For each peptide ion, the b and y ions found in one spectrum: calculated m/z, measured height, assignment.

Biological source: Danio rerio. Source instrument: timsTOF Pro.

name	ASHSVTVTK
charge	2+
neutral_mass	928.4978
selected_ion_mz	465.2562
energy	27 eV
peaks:
248.1605 <49> "y2+"
296.1353 <22> "b3+"
347.2289 <23> "y3+"
383.1674 <33> "b4+"
448.2766 <24> "y4+"
482.2358 <27> "b5+"
547.3450 <11> "y5+"
583.2834 <44> "b6+"
634.3770 <100> "y6+"
682.3519 <10> "b7+"
771.4359 <16> "y7+"
783.3995 <4> "b8+"
858.4680 <16> "y8+"

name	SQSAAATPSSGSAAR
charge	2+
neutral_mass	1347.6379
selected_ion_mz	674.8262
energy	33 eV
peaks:
216.0979 <63> "b2+"
303.1299 <7> "b3+"
317.1932 <41> "y3+"
374.1670 <56> "b4+"
404.2252 <31> "y4+"
445.2041 <100> "b5+"
461.2467 <23> "y5+"
516.2413 <85> "b6+"
548.2787 <7> "y6+"
617.2889 <21> "b7+"
635.3107 <35> "y7+"
714.3417 <21> "b8+"
732.3635 <51> "y8+"
833.4112 <35> "y9+"
888.4058 <18> "b10+"
904.4483 <38> "y10+"
975.4854 <37> "y11+"
1046.5225 <10> "y12+"
1133.5546 <60> "y13+"

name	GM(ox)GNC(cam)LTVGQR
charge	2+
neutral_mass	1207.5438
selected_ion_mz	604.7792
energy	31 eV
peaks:
303.1775 <16> "y2+"
360.1990 <83> "y3+"
376.1285 <38> "b4+"
459.2674 <60> "y4+"
536.1592 <100> "b5+"
560.3151 <16> "y5+"
649.2432 <17> "b6+"
673.3992 <83> "y6+"
750.2909 <72> "b7+"
833.4298 <67> "y7+"
849.3593 <36> "b8+"
947.4727 <38> "y8+"
1004.4942 <43> "y9+"

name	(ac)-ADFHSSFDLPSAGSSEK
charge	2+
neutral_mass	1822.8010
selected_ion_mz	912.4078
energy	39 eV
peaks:
363.1874 <28> "y3+"
450.2195 <26> "y4+"
507.2409 <52> "y5+"
513.2092 <100> "b4+"
578.2780 <41> "y6+"
600.2413 <30> "b5+"
665.3101 <38> "y7+"
687.2733 <43> "b6+"
762.3628 <49> "y8+"
834.3417 <31> "b7+"
875.4469 <33> "y9+"
949.3687 <37> "b8+"
1062.4528 <43> "b9+"
1159.5055 <24> "b10+"
1224.5742 <14> "y12+"
1311.6063 <36> "y13+"

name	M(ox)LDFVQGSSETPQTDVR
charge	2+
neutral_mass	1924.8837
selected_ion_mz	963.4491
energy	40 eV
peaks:
261.1267 <30> "b2+"
274.1874 <26> "y2+"
376.1537 <52> "b3+"
389.2143 <46> "y3+"
490.2620 <30> "y4+"
523.2221 <83> "b4+"
618.3206 <10> "y5+"
622.2905 <63> "b5+"
715.3734 <100> "y6+"
750.3491 <24> "b6+"
807.3705 <34> "b7+"
816.4210 <10> "y7+"
894.4026 <20> "b8+"
945.4636 <41> "y8+"
981.4346 <25> "b9+"
1032.4956 <8> "y9+"
1110.4772 <8> "b10+"
1119.5277 <7> "y10+"
1176.5491 <7> "y11+"
1211.5249 <26> "b11+"
1304.6077 <18> "y12+"
1403.6761 <14> "y13+"
1436.6362 <7> "b13+"

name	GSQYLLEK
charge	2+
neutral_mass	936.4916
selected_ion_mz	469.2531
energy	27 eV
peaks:
273.1194 <15> "b3+"
276.1554 <40> "y2+"
389.2395 <100> "y3+"
436.1827 <16> "b4+"
502.3235 <27> "y4+"
549.2667 <7> "b5+"
662.3508 <9> "b6+"
665.3868 <84> "y5+"
791.3934 <6> "b7+"
793.4454 <35> "y6+"

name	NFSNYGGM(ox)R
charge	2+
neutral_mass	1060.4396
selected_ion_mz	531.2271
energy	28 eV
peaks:
262.1186 <8> "b2+"
349.1506 <16> "b3+"
379.1758 <24> "y3+"
436.1973 <51> "y4+"
463.1936 <12> "b4+"
599.2606 <52> "y5+"
626.2569 <10> "b5+"
683.2784 <2> "b6+"
713.3035 <55> "y6+"
800.3356 <100> "y7+"
947.4040 <13> "y8+"

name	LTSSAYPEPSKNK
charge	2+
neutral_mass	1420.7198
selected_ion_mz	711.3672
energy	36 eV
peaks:
389.2031 <43> "b4+"
389.2507 <28> "y3+"
460.2402 <24> "b5+"
476.2827 <37> "y4+"
573.3355 <44> "y5+"
623.3035 <52> "b6+"
702.3781 <20> "y6+"
720.3563 <10> "b7+"
799.4308 <100> "y7+"
849.3989 <19> "b8+"
962.4942 <10> "y8+"
1033.5312 <11> "y9+"
1161.5786 <28> "b11+"
1207.5953 <31> "y11+"
1275.6216 <25> "b12+"

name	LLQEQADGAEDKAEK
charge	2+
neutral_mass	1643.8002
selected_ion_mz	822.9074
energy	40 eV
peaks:
227.1754 <50> "b2+"
276.1554 <62> "y2+"
347.1925 <45> "y3+"
355.2340 <100> "b3+"
475.2875 <64> "y4+"
484.2766 <46> "b4+"
590.3144 <50> "y5+"
612.3351 <72> "b5+"
683.3723 <38> "b6+"
719.3570 <22> "y6+"
790.3941 <11> "y7+"
798.3992 <17> "b7+"
847.4156 <50> "y8+"
855.4207 <24> "b8+"
926.4578 <47> "b9+"
962.4425 <39> "y9+"
1033.4796 <20> "y10+"
1161.5382 <37> "y11+"
1290.5808 <23> "y12+"
1418.6394 <19> "y13+"

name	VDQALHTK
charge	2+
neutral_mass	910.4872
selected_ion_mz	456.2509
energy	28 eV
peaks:
215.1026 <25> "b2+"
248.1605 <9> "y2+"
343.1612 <15> "b3+"
385.2194 <75> "y3+"
414.1983 <15> "b4+"
498.3035 <48> "y4+"
569.3406 <75> "y5+"
664.3413 <6> "b6+"
697.3992 <99> "y6+"
765.3890 <36> "b7+"
812.4261 <100> "y7+"

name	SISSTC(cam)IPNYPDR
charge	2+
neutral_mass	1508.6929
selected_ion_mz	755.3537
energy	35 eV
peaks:
288.1554 <47> "b3+"
290.1459 <27> "y2+"
375.1874 <15> "b4+"
387.1987 <100> "y3+"
476.2351 <26> "b5+"
550.2620 <8> "y4+"
636.2657 <32> "b6+"
664.3049 <20> "y5+"
749.3498 <19> "b7+"
761.3577 <55> "y6+"
874.4418 <17> "y7+"
1034.4724 <14> "y8+"
1123.5088 <8> "b10+"
1135.5200 <18> "y9+"
1222.5521 <17> "y10+"
1309.5841 <8> "y11+"

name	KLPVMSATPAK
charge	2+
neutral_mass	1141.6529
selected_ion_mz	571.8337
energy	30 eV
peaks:
242.1863 <27> "b2+"
315.2027 <44> "y3+"
339.2391 <18> "b3+"
416.2504 <61> "y4+"
438.3075 <5> "b4+"
487.2875 <11> "y5+"
569.3480 <25> "b5+"
574.3195 <100> "y6+"
656.3800 <29> "b6+"
705.3600 <91> "y7+"
804.4284 <13> "y8+"
828.4648 <29> "b8+"
901.4811 <51> "y9+"
996.5547 <23> "b10+"
1014.5652 <27> "y10+"

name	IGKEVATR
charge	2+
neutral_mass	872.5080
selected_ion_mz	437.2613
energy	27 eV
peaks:
347.2037 <43> "y3+"
428.2504 <54> "b4+"
446.2722 <100> "y4+"
527.3188 <30> "b5+"
575.3148 <96> "y5+"
703.4097 <39> "y6+"
760.4312 <81> "y7+"